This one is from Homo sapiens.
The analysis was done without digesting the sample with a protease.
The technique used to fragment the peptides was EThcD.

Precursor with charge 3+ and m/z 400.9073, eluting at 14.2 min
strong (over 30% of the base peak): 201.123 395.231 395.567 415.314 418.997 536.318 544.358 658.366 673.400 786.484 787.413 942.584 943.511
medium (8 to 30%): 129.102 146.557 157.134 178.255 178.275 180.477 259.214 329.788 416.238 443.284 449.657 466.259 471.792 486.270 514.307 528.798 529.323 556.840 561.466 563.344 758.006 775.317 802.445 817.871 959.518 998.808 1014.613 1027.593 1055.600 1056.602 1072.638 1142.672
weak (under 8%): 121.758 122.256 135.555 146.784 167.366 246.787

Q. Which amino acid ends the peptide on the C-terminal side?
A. K = lysine.

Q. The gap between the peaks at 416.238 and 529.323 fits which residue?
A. For a gap of 113.085, the match is leucine or isoleucine (L/I), with residue mass 113.084.

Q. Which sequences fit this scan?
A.
#1 KLREELREK - 0.99

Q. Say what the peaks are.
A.
959.518: y7
416.238: z3
529.323: z4
658.366: z5
787.413: z6
943.511: z7
1056.602: z8
528.798: z8^2
259.214: c2
415.314: c3
544.358: c4
673.400: c5
786.484: c6
942.584: c7
471.792: c7^2
536.318: c8^2
129.102: y1-H2O
395.231: prec-NH3^3
395.567: prec-NH3^3+i

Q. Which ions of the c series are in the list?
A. c2, c3, c4, c5, c6, c7 and c8.